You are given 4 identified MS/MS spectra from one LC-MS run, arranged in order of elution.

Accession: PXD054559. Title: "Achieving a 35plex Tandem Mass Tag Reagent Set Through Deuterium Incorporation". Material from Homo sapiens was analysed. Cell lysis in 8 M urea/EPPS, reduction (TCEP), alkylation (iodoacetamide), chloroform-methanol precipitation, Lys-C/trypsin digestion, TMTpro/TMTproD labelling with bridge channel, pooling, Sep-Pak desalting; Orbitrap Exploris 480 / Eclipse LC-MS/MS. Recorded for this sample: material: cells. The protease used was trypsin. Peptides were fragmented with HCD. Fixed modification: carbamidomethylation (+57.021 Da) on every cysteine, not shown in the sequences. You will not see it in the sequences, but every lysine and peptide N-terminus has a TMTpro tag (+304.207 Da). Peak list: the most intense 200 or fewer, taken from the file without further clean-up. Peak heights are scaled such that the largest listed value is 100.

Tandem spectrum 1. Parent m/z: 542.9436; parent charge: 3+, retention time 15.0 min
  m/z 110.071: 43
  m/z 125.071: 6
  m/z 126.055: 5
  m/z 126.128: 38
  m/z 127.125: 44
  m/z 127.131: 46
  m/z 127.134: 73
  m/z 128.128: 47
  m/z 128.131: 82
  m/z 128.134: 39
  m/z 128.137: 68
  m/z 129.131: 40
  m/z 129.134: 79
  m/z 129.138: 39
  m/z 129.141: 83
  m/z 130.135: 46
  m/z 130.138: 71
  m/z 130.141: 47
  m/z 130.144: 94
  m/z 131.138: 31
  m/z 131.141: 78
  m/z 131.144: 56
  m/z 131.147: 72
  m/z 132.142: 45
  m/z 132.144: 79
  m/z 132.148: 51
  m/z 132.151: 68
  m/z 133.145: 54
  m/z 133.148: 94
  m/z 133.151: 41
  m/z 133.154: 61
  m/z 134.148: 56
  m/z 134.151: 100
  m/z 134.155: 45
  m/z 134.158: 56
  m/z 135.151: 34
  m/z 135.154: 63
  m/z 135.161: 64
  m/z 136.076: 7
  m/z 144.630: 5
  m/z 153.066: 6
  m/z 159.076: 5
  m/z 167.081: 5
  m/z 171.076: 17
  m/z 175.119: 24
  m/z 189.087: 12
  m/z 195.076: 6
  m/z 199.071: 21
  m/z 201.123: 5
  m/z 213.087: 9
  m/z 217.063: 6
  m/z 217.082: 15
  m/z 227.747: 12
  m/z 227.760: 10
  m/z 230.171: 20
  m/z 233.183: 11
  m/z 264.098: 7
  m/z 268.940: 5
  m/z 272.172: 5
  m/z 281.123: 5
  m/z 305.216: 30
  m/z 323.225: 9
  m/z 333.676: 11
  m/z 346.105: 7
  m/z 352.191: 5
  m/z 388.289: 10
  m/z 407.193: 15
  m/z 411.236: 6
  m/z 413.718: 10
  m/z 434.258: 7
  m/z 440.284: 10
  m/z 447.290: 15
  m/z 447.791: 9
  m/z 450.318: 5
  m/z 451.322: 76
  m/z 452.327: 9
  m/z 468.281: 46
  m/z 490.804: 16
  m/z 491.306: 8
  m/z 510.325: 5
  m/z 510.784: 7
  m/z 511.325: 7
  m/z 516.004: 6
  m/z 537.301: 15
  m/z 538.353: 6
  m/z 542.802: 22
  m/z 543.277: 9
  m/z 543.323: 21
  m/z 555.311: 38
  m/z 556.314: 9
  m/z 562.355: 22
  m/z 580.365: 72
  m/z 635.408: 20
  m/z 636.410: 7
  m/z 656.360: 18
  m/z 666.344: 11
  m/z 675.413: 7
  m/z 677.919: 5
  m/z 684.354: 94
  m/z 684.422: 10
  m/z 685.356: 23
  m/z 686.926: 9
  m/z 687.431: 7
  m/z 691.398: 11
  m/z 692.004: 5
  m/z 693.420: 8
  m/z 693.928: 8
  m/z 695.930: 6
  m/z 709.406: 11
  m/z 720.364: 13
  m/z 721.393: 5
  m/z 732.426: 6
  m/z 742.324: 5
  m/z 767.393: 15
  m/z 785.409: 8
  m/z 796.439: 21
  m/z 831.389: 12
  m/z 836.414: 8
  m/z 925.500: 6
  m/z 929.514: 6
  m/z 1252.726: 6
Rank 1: YSEM(+15.99)SEEK [0.99]
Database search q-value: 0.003
From protein: U2 snRNP-associated SURP motif-containing protein (U2SURP, O15042)
Measured neutral mass: 1625.809 Da
Explained peaks: 126.128 reporter | 127.125 reporter | 127.131 reporter | 127.134 reporter | 128.128 reporter | 128.131 reporter | 128.134 reporter | 128.137 reporter | 129.131 reporter | 129.134 reporter | 129.138 reporter | 129.141 reporter | 130.135 reporter | 130.138 reporter | 130.141 reporter | 130.144 reporter | 131.138 reporter | 131.141 reporter | 131.144 reporter | 131.147 reporter | 132.142 reporter | 132.144 reporter | 132.148 reporter | 132.151 reporter | 133.145 reporter | 133.148 reporter | 133.151 reporter | 133.154 reporter | 134.148 reporter | 134.151 reporter | 134.155 reporter | 134.158 reporter | 135.151 reporter | 135.154 reporter | 135.161 reporter | 136.076 imm. Y | 189.087 int(SE-CO) | 199.071 int(SE-H2O) | 217.082 int(SE) | 305.216 cleaved tag | 440.284 a1 | 451.322 y1 | 452.327 y1 isotope | 468.281 b1 | 537.301 b2-H2O | 555.311 b2 | 556.314 b2 isotope | 562.355 y2-H2O | 580.365 y2 | 656.360 a3 | 666.344 b3-H2O | 684.354 b3 | 685.356 b3 isotope | 691.398 y3-H2O | 709.406 y3 | 767.393 b4-CH4SO | 796.439 y4 | 831.389 b4

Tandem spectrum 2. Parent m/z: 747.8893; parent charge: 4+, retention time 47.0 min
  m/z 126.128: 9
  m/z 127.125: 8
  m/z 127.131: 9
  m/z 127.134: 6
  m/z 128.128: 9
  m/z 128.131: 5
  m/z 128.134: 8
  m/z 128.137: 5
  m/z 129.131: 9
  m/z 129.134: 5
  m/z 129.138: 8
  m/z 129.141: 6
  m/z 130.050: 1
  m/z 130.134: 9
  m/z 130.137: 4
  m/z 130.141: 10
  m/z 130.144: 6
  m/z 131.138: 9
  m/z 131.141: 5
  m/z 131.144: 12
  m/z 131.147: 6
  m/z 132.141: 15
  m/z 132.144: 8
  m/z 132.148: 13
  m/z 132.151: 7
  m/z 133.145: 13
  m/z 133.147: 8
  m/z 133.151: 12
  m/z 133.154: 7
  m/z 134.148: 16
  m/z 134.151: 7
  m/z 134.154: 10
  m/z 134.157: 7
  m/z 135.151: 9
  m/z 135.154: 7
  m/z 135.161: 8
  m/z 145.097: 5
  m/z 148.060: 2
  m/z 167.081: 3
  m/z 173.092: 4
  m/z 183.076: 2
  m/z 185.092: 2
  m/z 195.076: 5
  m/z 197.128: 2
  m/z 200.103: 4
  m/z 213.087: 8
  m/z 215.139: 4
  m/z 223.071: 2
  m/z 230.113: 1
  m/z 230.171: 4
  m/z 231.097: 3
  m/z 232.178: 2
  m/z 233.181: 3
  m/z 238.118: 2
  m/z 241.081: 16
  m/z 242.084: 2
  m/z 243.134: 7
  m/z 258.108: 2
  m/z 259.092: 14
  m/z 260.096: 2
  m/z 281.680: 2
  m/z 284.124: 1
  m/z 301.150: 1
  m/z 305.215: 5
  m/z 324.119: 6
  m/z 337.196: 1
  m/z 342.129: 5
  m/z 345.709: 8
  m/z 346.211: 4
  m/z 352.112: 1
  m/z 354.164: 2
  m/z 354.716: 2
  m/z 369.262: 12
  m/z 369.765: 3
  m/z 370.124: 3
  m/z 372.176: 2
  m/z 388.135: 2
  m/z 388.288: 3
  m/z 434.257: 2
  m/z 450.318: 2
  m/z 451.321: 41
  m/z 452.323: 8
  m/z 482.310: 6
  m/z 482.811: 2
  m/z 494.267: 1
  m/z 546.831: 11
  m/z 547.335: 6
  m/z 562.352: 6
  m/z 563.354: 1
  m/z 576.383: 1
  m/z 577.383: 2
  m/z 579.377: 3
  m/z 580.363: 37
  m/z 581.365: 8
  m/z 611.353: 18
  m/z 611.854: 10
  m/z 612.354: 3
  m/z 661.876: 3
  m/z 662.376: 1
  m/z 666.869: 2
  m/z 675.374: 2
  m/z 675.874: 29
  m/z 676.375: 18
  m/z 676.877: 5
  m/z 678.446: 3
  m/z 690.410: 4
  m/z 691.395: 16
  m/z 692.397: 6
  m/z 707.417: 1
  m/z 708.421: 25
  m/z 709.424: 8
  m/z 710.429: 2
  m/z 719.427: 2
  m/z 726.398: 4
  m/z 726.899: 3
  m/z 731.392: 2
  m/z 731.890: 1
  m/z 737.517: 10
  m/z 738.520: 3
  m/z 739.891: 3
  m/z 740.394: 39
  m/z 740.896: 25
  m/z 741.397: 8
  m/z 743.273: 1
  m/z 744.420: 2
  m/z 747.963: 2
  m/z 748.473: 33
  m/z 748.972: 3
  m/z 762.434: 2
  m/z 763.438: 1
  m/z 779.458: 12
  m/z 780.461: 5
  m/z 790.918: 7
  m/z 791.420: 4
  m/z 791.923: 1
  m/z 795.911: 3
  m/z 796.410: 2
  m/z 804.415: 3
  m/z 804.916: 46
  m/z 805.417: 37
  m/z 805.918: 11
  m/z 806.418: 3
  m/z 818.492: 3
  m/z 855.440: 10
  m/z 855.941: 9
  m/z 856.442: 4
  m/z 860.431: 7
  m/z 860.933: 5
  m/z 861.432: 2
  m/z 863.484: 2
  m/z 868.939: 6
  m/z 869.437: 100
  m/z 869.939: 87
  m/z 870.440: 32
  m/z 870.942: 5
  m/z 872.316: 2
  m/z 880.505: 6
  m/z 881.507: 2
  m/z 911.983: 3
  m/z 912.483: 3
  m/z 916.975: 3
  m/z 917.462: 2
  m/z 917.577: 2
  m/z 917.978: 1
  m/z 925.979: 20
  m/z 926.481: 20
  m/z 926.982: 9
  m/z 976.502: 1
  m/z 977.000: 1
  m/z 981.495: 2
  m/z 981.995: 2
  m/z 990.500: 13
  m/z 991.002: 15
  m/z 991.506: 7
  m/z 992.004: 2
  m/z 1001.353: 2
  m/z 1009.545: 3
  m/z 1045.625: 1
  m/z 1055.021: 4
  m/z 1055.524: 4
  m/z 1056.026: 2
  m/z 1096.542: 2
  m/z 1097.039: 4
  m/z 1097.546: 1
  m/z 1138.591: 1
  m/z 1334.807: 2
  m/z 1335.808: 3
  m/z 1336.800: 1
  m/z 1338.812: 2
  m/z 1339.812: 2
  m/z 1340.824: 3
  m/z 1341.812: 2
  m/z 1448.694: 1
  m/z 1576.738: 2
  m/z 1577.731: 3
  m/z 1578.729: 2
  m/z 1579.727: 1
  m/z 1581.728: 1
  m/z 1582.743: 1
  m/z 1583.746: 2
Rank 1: KPEEEEEEELEETAQEK [0.99]
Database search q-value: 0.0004
From protein: U3 small nucleolar RNA-interacting protein 2 (RRP9, O43818)
Measured neutral mass: 2987.528 Da
Explained peaks: 126.128 reporter | 127.125 reporter | 127.131 reporter | 127.134 reporter | 128.128 reporter | 128.131 reporter | 128.134 reporter | 128.137 reporter | 129.131 reporter | 129.134 reporter | 129.138 reporter | 129.141 reporter | 130.134 reporter | 130.137 reporter | 130.141 reporter | 130.144 reporter | 131.138 reporter | 131.141 reporter | 131.144 reporter | 131.147 reporter | 132.141 reporter | 132.144 reporter | 132.148 reporter | 132.151 reporter | 133.145 reporter | 133.147 reporter | 133.151 reporter | 133.154 reporter | 134.148 reporter | 134.151 reporter | 134.154 reporter | 134.157 reporter | 135.151 reporter | 135.154 reporter | 135.161 reporter | 145.097 int(TA-CO) | 173.092 int(TA) | 200.103 int(AQ) | 213.087 int(ET-H2O) | 215.139 int(EL-CO) | 230.113 int(QE-CO) | 231.097 int(ET) | 241.081 int(EE-H2O) | 242.084 int(EE-H2O) isotope | 243.134 int(EL) | 258.108 int(QE) | 259.092 int(EE) | 260.096 int(EE) isotope | 281.680 y2-H2O++ | 301.150 int(TAQ) | 305.215 cleaved tag | 345.709 y3-H2O++ | 346.211 y3-H2O++ isotope | 354.164 int(EEL-H2O) | 354.716 y3++ | 369.262 b1++ | 369.765 b1++ isotope | 370.124 int(EEE-H2O) | 372.176 int(EEL) | 388.135 int(EEE) | 451.321 y1 | 452.323 y1 isotope | 482.310 b3++ | 482.811 b3++ isotope | 546.831 b4++ | 547.335 b4++ isotope | 562.352 y2-H2O | 563.354 y2-H2O isotope | 580.363 y2 | 581.365 y2 isotope | 611.353 b5++ | 611.854 b5++ isotope | 612.354 b5++ 2nd isotope | 666.869 b6-H2O++ | 675.874 b6++ | 676.375 b6++ isotope | 676.877 b6++ 2nd isotope | 690.410 y3-H2O | 691.395 y3-NH3 | 692.397 y3-NH3 isotope | 708.421 y3 | 709.424 y3 isotope | 710.429 y3 2nd isotope | 731.392 b7-H2O++ | 731.890 b7-H2O++ isotope | 737.517 b1 | 738.520 b1 isotope | 740.394 b7++ | 740.896 b7++ isotope | 741.397 b7++ 2nd isotope | 743.273 int(PEEEEE) | 762.434 y4-NH3 | 763.438 y4-NH3 isotope | 779.458 y4 | 780.461 y4 isotope | 795.911 b8-H2O++ | 796.410 b8-H2O++ isotope | 804.916 b8++ | 805.417 b8++ isotope | 805.918 b8++ 2nd isotope | 806.418 b8++ 3rd isotope | 860.431 b9-H2O++ | 860.933 b9-H2O++ isotope | 861.432 b9-H2O++ 2nd isotope | 863.484 y5-NH3 | 869.437 b9++ | 869.939 b9++ isotope | 870.440 b9++ 2nd isotope | 870.942 b9++ 3rd isotope | 880.505 y5 | 881.507 y5 isotope | 916.975 b10-H2O++ | 917.462 b10-NH3++ | 925.979 b10++ | 926.481 b10++ isotope | 926.982 b10++ 2nd isotope | 981.495 b11-H2O++ | 981.995 b11-H2O++ isotope | 990.500 b11++ | 991.002 b11++ isotope | 991.506 b11++ 2nd isotope | 992.004 b11++ 3rd isotope | 1009.545 y6 | 1055.021 b12++ | 1055.524 b12++ isotope | 1056.026 b12++ 2nd isotope | 1096.542 b13-H2O++ | 1097.039 b13-NH3++ | 1097.546 b13-NH3++ isotope | 1138.591 y7
Probably mixed in: ELTAVVQK [z=2] - 579.377 y2 | 678.446 y3 | 719.427 b4 | 818.492 b5 | 1045.625 b7

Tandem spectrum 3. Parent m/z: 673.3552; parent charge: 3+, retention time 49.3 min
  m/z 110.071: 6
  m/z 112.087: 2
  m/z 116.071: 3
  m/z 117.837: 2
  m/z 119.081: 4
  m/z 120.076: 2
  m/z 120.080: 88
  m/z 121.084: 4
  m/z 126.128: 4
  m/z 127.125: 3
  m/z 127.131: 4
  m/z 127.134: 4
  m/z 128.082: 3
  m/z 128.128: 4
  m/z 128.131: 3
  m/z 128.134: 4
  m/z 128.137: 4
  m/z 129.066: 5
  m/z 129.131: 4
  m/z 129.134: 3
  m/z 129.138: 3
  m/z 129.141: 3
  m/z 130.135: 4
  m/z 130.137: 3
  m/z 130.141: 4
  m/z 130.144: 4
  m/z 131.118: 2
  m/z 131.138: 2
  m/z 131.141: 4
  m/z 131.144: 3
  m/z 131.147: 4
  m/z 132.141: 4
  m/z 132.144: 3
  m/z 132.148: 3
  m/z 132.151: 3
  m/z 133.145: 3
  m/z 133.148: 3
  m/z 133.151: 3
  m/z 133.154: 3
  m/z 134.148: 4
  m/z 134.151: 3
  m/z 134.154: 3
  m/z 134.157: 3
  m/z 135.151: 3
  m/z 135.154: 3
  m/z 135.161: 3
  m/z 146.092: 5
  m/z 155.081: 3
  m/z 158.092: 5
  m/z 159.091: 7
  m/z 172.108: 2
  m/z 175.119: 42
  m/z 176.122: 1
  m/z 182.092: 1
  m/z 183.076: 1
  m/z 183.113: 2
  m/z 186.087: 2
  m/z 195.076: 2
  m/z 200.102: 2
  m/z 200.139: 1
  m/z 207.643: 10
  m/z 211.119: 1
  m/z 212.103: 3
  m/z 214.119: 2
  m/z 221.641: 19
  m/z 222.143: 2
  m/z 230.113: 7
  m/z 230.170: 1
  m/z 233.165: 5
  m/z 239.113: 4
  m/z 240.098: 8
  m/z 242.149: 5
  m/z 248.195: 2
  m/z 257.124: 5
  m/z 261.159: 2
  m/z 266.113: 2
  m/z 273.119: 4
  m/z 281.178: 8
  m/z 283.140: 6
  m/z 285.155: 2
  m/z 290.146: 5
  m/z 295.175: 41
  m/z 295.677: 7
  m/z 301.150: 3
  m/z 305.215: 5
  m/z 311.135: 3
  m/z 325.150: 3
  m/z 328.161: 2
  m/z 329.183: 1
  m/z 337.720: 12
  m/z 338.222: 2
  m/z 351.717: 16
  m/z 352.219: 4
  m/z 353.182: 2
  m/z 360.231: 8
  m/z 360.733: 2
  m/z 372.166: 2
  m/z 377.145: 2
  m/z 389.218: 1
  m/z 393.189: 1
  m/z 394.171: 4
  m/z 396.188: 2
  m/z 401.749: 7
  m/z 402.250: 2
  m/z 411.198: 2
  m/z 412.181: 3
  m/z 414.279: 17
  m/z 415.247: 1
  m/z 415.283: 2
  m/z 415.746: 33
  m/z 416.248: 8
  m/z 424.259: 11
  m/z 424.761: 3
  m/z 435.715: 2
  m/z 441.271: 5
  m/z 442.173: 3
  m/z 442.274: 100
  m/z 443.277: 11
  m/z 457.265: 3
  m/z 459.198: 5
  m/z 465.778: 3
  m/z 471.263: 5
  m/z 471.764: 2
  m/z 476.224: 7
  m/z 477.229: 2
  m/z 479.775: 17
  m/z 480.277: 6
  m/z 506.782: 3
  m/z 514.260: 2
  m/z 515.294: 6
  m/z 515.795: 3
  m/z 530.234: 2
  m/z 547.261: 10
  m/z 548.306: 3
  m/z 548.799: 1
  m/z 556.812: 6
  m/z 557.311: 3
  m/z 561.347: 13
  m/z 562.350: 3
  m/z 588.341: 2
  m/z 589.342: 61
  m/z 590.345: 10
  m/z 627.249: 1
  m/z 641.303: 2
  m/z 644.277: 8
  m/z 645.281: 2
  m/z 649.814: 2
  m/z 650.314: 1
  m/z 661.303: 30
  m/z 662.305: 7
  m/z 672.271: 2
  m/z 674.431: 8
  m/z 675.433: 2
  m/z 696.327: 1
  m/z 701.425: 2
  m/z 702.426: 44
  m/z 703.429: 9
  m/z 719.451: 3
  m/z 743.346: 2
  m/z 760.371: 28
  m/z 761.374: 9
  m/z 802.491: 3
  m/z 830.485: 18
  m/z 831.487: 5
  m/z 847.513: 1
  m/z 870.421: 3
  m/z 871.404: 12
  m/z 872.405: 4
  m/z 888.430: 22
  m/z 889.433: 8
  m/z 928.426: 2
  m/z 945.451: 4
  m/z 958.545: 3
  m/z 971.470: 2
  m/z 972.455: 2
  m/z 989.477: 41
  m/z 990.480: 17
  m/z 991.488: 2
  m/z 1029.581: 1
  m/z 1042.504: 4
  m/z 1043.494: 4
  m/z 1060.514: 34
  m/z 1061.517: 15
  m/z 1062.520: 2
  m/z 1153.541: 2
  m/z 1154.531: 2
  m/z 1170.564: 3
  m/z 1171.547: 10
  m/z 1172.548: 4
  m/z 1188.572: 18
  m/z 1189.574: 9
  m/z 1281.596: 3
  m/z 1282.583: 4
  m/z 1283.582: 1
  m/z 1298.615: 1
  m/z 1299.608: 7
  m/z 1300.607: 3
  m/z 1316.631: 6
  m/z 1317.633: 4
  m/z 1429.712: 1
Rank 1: HFLQQATQVNAWDR [0.99]
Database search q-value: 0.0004
From protein: Nuclear pore glycoprotein p62 (NUP62, P37198)
Measured neutral mass: 2017.044 Da
Explained peaks: 110.071 imm. H | 112.087 imm. R-NH3 | 120.080 imm. F | 121.084 imm. F isotope | 126.128 reporter | 127.125 reporter | 127.131 reporter | 127.134 reporter | 128.128 reporter | 128.131 reporter | 128.134 reporter | 128.137 reporter | 129.131 reporter | 129.134 reporter | 129.138 reporter | 129.141 reporter | 130.135 reporter | 130.137 reporter | 130.141 reporter | 130.144 reporter | 131.138 reporter | 131.141 reporter | 131.144 reporter | 131.147 reporter | 132.141 reporter | 132.144 reporter | 132.148 reporter | 132.151 reporter | 133.145 reporter | 133.148 reporter | 133.151 reporter | 133.154 reporter | 134.148 reporter | 134.151 reporter | 134.154 reporter | 134.157 reporter | 135.151 reporter | 135.154 reporter | 135.161 reporter | 158.092 y1-NH3 | 159.091 imm. W | 172.108 int(QA-CO) | 175.119 y1 | 176.122 y1 isotope | 186.087 int(NA) | 200.102 int(QA) | 212.103 int(TQ-H2O) | 214.119 int(VN) | 221.641 b1++ | 222.143 b1++ isotope | 230.113 int(TQ) | 233.165 int(FL-CO) | 242.149 int(LQ) | 257.124 int(QQ) | 261.159 int(FL) | 273.119 y2-NH3 | 283.140 int(QAT-H2O) | 285.155 int(VNA) | 290.146 y2 | 295.175 b2++ | 295.677 b2++ isotope | 301.150 int(QAT) | 305.215 cleaved tag | 328.161 int(QQA) | 329.183 int(TQV) | 351.717 b3++ | 352.219 b3++ isotope | 372.166 int(NAW) | 389.218 int(FLQ) | 414.279 a1 | 415.283 a1 isotope | 415.746 b4++ | 416.248 b4++ isotope | 435.715 y7-H2O++ | 442.274 b1 | 443.277 b1 isotope | 459.198 y3-NH3 | 471.263 b5-NH3++ | 471.764 b5-NH3++ isotope | 476.224 y3 | 477.229 y3 isotope | 479.775 b5++ | 480.277 b5++ isotope | 506.782 b6-NH3++ | 515.294 b6++ | 515.795 b6++ isotope | 530.234 y4-NH3 | 547.261 y4 | 556.812 b7-H2O++ | 557.311 b7-H2O++ isotope | 561.347 a2 | 562.350 a2 isotope | 589.342 b2 | 590.345 b2 isotope | 644.277 y5-NH3 | 645.281 y5-NH3 isotope | 649.814 y11-H2O++ | 650.314 y11-H2O++ isotope | 661.303 y5 | 662.305 y5 isotope | 702.426 b3 | 703.429 b3 isotope | 743.346 y6-NH3 | 760.371 y6 | 761.374 y6 isotope | 802.491 a4 | 830.485 b4 | 831.487 b4 isotope | 870.421 y7-H2O | 871.404 y7-NH3 | 872.405 y7-NH3 isotope | 888.430 y7 | 889.433 y7 isotope | 958.545 b5 | 971.470 y8-H2O | 972.455 y8-NH3 | 989.477 y8 | 990.480 y8 isotope | 991.488 y8 2nd isotope | 1029.581 b6 | 1042.504 y9-H2O | 1043.494 y9-NH3 | 1060.514 y9 | 1061.517 y9 isotope | 1062.520 y9 2nd isotope | 1170.564 y10-H2O | 1171.547 y10-NH3 | 1172.548 y10-NH3 isotope | 1188.572 y10 | 1189.574 y10 isotope | 1298.615 y11-H2O | 1299.608 y11-NH3 | 1300.607 y11-NH3 isotope | 1316.631 y11 | 1317.633 y11 isotope | 1429.712 y12

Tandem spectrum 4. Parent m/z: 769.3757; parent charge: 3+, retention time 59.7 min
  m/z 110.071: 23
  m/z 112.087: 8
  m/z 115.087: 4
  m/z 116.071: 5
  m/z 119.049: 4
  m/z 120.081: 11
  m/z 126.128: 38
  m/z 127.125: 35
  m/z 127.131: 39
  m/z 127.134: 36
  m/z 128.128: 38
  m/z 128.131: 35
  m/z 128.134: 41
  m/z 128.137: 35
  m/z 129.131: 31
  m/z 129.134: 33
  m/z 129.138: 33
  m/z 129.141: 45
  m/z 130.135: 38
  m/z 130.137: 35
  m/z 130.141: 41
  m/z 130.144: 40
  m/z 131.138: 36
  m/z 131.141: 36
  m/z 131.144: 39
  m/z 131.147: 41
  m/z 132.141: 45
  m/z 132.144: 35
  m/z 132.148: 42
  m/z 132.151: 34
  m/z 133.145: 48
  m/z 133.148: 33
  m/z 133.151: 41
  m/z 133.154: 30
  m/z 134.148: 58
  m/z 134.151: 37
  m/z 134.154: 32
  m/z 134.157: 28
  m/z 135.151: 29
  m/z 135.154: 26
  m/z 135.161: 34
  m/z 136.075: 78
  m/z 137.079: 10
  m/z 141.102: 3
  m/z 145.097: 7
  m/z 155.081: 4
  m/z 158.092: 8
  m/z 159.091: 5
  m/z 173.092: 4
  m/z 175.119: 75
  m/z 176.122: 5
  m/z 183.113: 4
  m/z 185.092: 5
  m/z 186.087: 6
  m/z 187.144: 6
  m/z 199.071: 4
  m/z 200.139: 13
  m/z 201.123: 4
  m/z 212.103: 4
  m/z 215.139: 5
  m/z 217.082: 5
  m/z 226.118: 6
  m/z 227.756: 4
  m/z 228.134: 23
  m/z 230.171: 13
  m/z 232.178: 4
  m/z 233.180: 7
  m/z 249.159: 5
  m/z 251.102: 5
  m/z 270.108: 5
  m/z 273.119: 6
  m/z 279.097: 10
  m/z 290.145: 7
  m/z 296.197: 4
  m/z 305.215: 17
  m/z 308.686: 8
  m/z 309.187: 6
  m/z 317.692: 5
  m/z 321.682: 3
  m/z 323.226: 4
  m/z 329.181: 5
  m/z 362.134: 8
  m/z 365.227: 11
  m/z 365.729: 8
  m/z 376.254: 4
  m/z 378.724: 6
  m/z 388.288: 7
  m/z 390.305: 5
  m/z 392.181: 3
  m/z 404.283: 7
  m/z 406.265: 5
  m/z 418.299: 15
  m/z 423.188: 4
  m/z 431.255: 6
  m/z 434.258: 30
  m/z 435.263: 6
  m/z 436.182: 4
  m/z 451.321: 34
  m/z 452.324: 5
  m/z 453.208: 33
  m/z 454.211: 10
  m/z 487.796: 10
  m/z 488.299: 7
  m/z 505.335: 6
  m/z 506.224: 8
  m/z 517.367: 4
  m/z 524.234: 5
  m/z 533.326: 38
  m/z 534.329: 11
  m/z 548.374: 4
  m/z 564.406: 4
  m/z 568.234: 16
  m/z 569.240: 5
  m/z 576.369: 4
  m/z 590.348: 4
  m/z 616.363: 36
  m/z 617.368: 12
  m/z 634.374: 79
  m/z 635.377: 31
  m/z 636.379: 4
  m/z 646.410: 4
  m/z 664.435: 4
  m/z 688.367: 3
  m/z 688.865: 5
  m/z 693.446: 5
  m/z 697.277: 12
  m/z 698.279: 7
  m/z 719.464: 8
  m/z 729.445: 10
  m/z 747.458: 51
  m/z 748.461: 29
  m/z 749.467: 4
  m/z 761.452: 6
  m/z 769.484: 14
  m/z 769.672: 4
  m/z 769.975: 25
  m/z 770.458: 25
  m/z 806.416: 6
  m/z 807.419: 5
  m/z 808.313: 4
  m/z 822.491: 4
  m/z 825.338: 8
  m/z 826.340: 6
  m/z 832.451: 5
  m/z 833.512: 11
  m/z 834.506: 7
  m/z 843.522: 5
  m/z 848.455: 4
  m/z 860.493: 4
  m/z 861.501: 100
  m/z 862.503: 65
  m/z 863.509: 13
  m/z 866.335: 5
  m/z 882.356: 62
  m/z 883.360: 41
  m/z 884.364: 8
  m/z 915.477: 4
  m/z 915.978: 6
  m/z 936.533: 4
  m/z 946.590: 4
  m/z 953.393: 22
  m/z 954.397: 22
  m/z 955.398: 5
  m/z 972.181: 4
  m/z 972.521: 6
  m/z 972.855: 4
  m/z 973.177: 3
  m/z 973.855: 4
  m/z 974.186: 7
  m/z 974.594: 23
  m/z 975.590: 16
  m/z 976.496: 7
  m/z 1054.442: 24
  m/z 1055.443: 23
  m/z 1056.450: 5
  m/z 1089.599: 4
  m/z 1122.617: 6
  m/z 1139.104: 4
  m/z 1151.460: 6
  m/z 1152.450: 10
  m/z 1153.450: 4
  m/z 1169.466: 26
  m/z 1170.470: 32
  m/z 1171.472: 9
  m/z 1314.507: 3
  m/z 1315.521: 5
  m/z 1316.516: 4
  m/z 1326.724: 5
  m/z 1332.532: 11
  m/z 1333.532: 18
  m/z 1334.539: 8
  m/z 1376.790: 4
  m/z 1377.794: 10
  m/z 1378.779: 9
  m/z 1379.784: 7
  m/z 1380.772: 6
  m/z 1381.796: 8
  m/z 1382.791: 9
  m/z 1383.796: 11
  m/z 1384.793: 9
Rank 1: EVTLNLYDTAGQEDYDR [0.99]
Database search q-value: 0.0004
From protein: Rho-related GTP-binding protein RhoF (RHOF, Q9HBH0)
Measured neutral mass: 2305.105 Da
Explained peaks: 112.087 imm. R-NH3 | 126.128 reporter | 127.125 reporter | 127.131 reporter | 127.134 reporter | 128.128 reporter | 128.131 reporter | 128.134 reporter | 128.137 reporter | 129.131 reporter | 129.134 reporter | 129.138 reporter | 129.141 reporter | 130.135 reporter | 130.137 reporter | 130.141 reporter | 130.144 reporter | 131.138 reporter | 131.141 reporter | 131.144 reporter | 131.147 reporter | 132.141 reporter | 132.144 reporter | 132.148 reporter | 132.151 reporter | 133.145 reporter | 133.148 reporter | 133.151 reporter | 133.154 reporter | 134.148 reporter | 134.151 reporter | 134.154 reporter | 134.157 reporter | 135.151 reporter | 135.154 reporter | 135.161 reporter | 136.075 imm. Y | 137.079 imm. Y isotope | 145.097 int(TA-CO) | 155.081 int(TA-H2O) | 158.092 y1-NH3 | 173.092 int(TA) | 175.119 y1 | 176.122 y1 isotope | 183.113 int(VT-H2O) | 186.087 int(GQ) | 187.144 int(TL-CO) | 199.071 int(DT-H2O) | 200.139 int(LN-CO) | 201.123 int(VT) | 215.139 int(TL) | 217.082 int(DT) | 228.134 int(LN) | 251.102 int(YD-CO) | 273.119 y2-NH3 | 279.097 int(YD) | 290.145 y2 | 305.215 cleaved tag | 329.181 int(TLN) | 392.181 int(LYD) | 406.265 a1 | 434.258 b1 | 435.263 b1 isotope | 436.182 y3-NH3 | 453.208 y3 | 454.211 y3 isotope | 505.335 a2 | 506.224 int(NLYD) | 533.326 b2 | 534.329 b2 isotope | 568.234 y4 | 569.240 y4 isotope | 616.363 b3-H2O | 617.368 b3-H2O isotope | 634.374 b3 | 635.377 b3 isotope | 636.379 b3 2nd isotope | 697.277 y5 | 698.279 y5 isotope | 719.464 a4 | 729.445 b4-H2O | 747.458 b4 | 748.461 b4 isotope | 749.467 b4 2nd isotope | 808.313 y6-NH3 | 825.338 y6 | 826.340 y6 isotope | 861.501 b5 | 862.503 b5 isotope | 863.509 b5 2nd isotope | 882.356 y7 | 883.360 y7 isotope | 884.364 y7 2nd isotope | 953.393 y8 | 954.397 y8 isotope | 955.398 y8 2nd isotope | 1054.442 y9 | 1055.443 y9 isotope | 1056.450 y9 2nd isotope | 1151.460 y10-H2O | 1152.450 y10-NH3 | 1153.450 y10-NH3 isotope | 1169.466 y10 | 1170.470 y10 isotope | 1171.472 y10 2nd isotope | 1314.507 y11-H2O | 1315.521 y11-H2O isotope | 1316.516 y11-H2O 2nd isotope | 1332.532 y11